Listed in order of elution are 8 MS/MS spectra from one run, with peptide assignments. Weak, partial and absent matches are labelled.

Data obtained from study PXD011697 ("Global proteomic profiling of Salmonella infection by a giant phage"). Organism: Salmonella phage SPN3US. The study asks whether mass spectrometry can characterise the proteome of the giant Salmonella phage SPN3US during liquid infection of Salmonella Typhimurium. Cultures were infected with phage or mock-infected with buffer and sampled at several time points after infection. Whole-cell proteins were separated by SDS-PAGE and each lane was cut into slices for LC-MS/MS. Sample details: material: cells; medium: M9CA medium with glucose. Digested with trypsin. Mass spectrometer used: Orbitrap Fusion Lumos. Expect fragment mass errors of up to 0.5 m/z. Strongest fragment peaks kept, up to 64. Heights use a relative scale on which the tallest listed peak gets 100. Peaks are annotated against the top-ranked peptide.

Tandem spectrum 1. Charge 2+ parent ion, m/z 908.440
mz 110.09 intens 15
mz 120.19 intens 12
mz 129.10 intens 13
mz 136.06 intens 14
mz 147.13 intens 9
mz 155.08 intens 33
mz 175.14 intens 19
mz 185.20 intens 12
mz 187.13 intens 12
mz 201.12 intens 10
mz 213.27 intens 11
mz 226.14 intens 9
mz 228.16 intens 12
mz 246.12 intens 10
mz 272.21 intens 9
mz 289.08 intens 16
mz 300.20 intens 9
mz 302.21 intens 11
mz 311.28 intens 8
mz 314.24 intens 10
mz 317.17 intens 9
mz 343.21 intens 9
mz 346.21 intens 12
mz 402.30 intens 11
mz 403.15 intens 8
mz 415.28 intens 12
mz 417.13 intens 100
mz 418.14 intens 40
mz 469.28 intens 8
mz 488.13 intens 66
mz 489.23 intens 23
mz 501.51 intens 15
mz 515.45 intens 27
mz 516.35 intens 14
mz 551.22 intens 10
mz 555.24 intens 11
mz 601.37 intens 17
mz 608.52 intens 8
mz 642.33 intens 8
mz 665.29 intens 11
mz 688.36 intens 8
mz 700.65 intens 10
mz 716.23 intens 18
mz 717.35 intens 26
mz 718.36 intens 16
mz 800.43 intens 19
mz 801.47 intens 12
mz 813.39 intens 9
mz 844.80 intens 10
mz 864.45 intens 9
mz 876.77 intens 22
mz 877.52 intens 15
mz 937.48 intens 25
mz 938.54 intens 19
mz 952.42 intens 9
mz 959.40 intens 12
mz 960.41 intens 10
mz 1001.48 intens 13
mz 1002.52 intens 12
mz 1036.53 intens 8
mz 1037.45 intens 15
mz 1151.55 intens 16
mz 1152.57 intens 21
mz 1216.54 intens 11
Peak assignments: 110.09 is H immonium, 120.19 is F immonium, 155.08 is b2, 175.14 is y1, 272.21 is y3-NH3, 289.08 is y3, 302.21 is b3, 402.30 is y4, 417.13 is b4, 488.13 is b5, 489.23 is b5 13C, 501.51 is y9++, 515.45 is y5, 601.37 is b6, 608.52 is y11++, 642.33 is b12-H2O++, 688.36 is a7, 716.23 is b7, 717.35 is y7, 718.36 is y7 13C, 864.45 is y8, 952.42 is b9, 1001.48 is y9
Top candidate: (+26)-AGFDAIDVHM(ox)SDLLGGR (0.90)
Intensity explained: 48% | Bonds covered: 13 of 16 | Order not fixed by the main ion series: A1-G2, S11-D12

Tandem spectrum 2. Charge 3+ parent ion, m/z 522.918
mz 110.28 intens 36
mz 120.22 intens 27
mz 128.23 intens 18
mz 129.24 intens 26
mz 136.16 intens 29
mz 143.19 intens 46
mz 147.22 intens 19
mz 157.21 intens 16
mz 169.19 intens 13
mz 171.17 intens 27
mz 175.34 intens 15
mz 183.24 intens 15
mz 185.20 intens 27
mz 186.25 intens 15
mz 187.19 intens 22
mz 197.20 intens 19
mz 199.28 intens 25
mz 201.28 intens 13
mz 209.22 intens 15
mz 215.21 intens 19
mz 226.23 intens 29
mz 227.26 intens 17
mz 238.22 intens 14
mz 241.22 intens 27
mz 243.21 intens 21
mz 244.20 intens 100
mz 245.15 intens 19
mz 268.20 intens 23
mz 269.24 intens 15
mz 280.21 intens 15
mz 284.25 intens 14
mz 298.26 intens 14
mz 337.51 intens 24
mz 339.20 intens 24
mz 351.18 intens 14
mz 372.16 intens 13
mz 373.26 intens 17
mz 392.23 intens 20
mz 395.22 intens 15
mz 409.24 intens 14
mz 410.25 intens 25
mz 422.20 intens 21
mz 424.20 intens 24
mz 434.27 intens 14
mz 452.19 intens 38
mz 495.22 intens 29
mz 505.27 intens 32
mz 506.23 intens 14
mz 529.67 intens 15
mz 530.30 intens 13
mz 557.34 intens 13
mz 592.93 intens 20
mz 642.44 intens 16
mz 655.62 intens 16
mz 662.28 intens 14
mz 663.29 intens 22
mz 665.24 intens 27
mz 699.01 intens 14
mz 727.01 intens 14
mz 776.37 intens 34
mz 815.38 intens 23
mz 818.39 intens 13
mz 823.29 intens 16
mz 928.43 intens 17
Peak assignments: none made
Top candidate: no confident match

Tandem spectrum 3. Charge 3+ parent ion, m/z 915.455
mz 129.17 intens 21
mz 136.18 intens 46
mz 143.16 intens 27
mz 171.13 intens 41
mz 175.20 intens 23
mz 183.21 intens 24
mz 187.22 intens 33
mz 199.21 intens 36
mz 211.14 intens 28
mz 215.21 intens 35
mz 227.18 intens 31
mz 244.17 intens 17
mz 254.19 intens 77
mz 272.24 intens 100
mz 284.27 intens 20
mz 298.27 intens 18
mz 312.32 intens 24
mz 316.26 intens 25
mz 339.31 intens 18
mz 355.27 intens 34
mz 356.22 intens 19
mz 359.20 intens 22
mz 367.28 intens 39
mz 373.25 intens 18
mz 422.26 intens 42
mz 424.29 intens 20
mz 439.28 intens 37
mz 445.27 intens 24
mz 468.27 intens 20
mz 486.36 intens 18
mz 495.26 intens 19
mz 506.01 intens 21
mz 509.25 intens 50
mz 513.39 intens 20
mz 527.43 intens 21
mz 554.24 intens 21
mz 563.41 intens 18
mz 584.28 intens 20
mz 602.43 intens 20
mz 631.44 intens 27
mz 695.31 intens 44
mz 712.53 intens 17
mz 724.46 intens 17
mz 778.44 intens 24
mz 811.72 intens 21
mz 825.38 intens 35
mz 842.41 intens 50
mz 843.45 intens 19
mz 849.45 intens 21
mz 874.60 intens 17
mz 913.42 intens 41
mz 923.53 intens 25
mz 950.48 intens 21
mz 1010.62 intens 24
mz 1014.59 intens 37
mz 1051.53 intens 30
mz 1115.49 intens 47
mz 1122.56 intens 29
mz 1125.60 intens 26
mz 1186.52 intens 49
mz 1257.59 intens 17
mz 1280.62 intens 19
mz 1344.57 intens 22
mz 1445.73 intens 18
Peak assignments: 136.18 is Y immonium, 175.20 is y1, 183.21 is a2, 211.14 is b2, 284.27 is a3, 312.32 is b3, 439.28 is y3, 506.01 is y8++, 554.24 is y4, 563.41 is y9++, 712.53 is y12++, 724.46 is y6, 811.72 is y20+++, 825.38 is y7, 1010.62 is y8, 1125.60 is y9
Top candidate: LPTPEEYQTYVAQVDK(cam)TAVDTYR (0.90)
Intensity explained: 22% | Bonds covered: 10 of 22 | Order not fixed by the main ion series: L1-P2, P4-V11, A12-V14, A18-V19, T21-Y22

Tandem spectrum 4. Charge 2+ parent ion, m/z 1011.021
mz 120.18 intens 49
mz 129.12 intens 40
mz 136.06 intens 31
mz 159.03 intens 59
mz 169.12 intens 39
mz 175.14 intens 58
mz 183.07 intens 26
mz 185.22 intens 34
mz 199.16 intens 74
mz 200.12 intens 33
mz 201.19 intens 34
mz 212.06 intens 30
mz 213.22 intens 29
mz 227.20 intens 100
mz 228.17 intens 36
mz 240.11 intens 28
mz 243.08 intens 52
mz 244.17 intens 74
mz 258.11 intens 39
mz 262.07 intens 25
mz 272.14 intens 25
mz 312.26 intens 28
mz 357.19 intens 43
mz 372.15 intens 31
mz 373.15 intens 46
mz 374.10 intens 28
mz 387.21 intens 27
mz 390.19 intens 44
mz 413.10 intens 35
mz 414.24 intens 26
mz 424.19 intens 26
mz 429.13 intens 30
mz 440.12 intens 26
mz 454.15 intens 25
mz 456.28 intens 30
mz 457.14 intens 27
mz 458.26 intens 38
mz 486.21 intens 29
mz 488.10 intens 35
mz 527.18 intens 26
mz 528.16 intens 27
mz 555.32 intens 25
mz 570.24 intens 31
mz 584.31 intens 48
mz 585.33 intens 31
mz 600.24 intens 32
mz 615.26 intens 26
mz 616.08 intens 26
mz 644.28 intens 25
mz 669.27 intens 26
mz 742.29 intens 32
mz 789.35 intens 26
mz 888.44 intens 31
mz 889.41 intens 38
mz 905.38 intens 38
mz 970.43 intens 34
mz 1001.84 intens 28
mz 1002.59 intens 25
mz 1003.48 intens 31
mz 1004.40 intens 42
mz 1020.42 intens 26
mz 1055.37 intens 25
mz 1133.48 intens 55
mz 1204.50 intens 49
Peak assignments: 120.18 is F immonium, 175.14 is y1, 243.08 is b2, 372.15 is b3-H2O, 373.15 is b3-NH3, 390.19 is b3, 486.21 is b4-NH3, 600.24 is b5-NH3, 644.28 is y5, 789.35 is a7, 888.44 is y7, 889.41 is y15++, 1001.84 is parent-H2O++, 1003.48 is y8
Top candidate: QNFLNSLTVDMLNQNLR with an M+1 precursor (0.85)
Intensity explained: 23% | Bonds covered: 6 of 16 | Order not fixed by the main ion series: Q1-N2, L4-V9, M11-L12, N13-L16

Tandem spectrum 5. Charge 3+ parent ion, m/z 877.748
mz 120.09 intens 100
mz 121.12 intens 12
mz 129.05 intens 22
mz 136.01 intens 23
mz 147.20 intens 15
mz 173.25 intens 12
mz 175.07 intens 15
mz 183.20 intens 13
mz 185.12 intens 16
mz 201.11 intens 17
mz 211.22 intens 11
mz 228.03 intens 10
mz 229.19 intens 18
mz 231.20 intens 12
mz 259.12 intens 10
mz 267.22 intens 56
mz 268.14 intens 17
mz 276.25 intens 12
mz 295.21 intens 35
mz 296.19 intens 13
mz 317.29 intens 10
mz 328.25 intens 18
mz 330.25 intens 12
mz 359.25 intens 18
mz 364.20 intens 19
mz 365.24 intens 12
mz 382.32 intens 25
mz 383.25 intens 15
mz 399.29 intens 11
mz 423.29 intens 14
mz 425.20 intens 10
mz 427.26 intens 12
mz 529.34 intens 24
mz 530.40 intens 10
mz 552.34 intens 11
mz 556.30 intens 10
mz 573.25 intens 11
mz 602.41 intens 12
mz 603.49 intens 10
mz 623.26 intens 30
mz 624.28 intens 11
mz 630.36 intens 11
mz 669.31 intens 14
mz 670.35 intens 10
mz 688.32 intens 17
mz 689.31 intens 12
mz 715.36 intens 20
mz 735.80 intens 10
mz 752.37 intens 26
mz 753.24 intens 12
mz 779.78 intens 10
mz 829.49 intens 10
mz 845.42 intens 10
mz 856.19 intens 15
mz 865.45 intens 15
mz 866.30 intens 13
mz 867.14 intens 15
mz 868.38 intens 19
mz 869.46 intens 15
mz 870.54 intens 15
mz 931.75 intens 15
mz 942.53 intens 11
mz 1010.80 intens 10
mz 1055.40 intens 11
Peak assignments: 120.09 is F immonium, 147.20 is y1, 267.22 is a2, 276.25 is y2, 295.21 is b2, 364.20 is b3-H2O, 382.32 is b3, 423.29 is y3, 552.34 is y4, 623.26 is y5, 624.28 is y5 13C, 752.37 is y6, 753.24 is y6 13C, 865.45 is y7, 931.75 is y16++, 1010.80 is y18++
Top candidate: FFSIDGTKLPDDVEEAIEAEM(ox)EK with an M+2 precursor (0.99)
Intensity explained: 38% | Bonds covered: 11 of 22 | Order not fixed by the main ion series: I4-D5, G6-T7, K8-A16

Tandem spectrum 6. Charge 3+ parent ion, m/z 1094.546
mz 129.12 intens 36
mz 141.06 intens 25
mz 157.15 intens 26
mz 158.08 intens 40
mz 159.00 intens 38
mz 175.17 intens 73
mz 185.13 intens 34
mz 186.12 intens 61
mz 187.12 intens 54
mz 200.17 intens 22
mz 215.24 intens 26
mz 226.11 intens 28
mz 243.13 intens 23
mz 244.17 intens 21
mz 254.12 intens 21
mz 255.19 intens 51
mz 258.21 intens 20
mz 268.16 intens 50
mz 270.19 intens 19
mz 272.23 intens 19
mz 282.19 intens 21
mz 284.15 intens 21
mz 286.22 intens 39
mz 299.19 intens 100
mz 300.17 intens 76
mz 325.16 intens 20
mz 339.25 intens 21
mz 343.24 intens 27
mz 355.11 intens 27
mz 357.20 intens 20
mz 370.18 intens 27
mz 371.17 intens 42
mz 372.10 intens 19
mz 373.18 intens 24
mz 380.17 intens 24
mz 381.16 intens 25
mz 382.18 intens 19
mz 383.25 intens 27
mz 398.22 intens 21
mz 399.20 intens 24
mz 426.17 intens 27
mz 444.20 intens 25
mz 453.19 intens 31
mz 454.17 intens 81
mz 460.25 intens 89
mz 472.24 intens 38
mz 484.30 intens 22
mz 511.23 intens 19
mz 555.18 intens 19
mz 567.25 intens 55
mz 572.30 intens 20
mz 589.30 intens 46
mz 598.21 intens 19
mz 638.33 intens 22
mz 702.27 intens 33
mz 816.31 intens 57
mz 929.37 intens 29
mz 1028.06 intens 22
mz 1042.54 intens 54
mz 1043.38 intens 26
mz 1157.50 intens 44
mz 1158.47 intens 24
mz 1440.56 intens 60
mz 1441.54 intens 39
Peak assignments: 157.15 is y1-H2O, 158.08 is y1-NH3, 175.17 is y1, 282.19 is b3-H2O, 371.17 is b4, 444.20 is a5, 460.25 is y4, 472.24 is b5, 572.30 is y5-NH3, 589.30 is y5, 638.33 is b7-H2O, 702.27 is y6, 816.31 is y7, 929.37 is y8, 1028.06 is y19++, 1042.54 is y9, 1043.38 is y9 13C, 1157.50 is y10, 1158.47 is y10 13C, 1440.56 is b28++ or y13
Top candidate: N(deam)ALATLAQDQEASLGDNKPADDLLNLEGLDR (0.80)

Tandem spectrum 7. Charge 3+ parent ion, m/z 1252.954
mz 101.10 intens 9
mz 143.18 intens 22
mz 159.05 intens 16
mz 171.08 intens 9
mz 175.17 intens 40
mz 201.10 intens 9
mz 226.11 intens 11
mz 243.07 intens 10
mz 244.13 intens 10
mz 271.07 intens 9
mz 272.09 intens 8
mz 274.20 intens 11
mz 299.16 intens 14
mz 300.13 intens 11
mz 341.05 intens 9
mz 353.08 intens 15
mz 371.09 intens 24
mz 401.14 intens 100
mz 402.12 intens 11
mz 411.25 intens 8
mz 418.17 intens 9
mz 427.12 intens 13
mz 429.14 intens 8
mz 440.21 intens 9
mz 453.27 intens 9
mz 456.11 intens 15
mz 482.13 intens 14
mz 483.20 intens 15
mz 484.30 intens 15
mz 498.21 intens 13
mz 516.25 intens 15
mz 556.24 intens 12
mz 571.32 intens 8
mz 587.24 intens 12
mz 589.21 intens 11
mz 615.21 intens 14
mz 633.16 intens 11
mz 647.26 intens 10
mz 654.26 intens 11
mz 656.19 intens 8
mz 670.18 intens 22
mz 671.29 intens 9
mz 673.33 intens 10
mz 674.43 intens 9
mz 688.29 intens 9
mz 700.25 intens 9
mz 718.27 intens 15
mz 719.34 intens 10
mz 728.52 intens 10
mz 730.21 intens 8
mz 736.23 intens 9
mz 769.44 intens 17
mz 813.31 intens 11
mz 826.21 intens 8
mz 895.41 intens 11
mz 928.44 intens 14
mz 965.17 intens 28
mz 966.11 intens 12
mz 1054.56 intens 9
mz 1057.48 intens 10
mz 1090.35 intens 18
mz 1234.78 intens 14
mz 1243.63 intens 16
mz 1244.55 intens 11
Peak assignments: 159.05 is W immonium, 171.08 is b2, 175.17 is y1, 201.10 is y3++, 299.16 is b3, 401.14 is y3, 402.12 is y3 13C, 483.20 is b5, 498.21 is y4-H2O, 516.25 is y4, 615.21 is y5, 928.44 is y8, 1054.56 is y18++, 1057.48 is y9, 1090.35 is y19++
Top candidate: GIQPSWIYTSEEADAPQYLEHLGIETVLVDPER with an M+1 precursor (0.80); alternatively GIQ(deam)PSWIYTSEEADAPQYLEHLGIETVLVDPER (0.10)
Either deamidation, or the instrument picked a heavier isotope.

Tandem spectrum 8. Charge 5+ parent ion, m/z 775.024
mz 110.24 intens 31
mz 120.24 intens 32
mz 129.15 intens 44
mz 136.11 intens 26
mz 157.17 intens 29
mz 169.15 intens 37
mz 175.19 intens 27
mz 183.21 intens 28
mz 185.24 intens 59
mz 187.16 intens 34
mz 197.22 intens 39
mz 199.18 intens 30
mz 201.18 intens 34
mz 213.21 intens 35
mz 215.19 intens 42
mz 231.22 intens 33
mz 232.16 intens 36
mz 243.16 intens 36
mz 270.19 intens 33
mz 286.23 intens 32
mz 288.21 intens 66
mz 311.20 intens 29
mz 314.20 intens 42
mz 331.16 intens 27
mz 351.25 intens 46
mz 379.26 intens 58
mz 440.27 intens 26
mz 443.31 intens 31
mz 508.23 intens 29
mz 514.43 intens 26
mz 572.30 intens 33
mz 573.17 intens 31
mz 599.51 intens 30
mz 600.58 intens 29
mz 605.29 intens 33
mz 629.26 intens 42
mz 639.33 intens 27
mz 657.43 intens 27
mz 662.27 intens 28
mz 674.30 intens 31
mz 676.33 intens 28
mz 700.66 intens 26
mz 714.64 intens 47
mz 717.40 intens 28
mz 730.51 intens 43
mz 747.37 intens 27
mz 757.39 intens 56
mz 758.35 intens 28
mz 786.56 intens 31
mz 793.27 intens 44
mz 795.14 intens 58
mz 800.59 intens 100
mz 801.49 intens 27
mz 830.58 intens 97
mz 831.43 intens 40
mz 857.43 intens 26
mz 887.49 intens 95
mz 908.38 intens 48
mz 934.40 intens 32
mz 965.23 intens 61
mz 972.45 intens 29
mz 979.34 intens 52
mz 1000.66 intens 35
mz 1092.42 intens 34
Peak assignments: 110.24 is H immonium, 129.15 is y1-H2O, 379.26 is b4, 572.30 is b11++, 639.33 is y5, 657.43 is b13++, 700.66 is b21+++, 717.40 is b7, 800.59 is b16++, 857.43 is b17++, 972.45 is b19++, 1000.66 is b20++
Top candidate: GLAHPLKPVVMLGNN(deam)GLTEGVLAEIEQALEHHELIK (0.70); alternatively GLAHPLKPVVMLGN(deam)NGLTEGVLAEIEQALEHHELIK (0.20)
Too few site-determining ions to place the modification firmly.